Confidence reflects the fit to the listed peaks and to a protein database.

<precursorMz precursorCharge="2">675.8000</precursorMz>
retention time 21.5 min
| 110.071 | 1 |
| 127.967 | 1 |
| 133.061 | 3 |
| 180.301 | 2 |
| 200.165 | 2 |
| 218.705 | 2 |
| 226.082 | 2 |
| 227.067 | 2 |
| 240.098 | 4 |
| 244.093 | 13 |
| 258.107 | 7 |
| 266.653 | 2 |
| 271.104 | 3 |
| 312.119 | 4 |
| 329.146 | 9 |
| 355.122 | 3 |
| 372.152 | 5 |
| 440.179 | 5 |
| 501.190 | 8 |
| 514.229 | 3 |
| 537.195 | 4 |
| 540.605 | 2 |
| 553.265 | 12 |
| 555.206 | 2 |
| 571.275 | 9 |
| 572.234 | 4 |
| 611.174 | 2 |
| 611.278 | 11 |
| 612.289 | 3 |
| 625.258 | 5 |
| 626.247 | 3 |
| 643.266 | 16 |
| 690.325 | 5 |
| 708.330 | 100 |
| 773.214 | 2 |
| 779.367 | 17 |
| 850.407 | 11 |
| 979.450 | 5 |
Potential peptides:
1. DQQEAAPPGSVDH [99%]
Calculated mass: 1349.5848 Da | Precursor error: +0.5 ppm | Matched intensity: 86% | Cleavages seen: 8 of 12 | Protein match: Cingulin (CGN, Q9P2M7) | Position in protein: 301-313 | Species: Homo sapiens | Neutral mass: 1349.585 Da
Ions assigned:
mz,ion
110.071,imm H
226.082,b2-H2O
227.067,b2-NH3
240.098,QE-H2O internal
244.093,b2
258.107,QE internal
271.104,y2
329.146,QEA internal
355.122,b3-NH3
372.152,b3
501.190,b4
514.229,y5
553.265,PPGSVD internal
555.206,b5-NH3
572.234,b5
611.278,y6
625.258,b6-H2O
626.247,b6-NH3
643.266,b6
690.325,y7-H2O
708.330,y7
779.367,y8
850.407,y9
979.450,y10

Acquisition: Sample: Homo sapiens. The peptide ions were fragmented by HCD.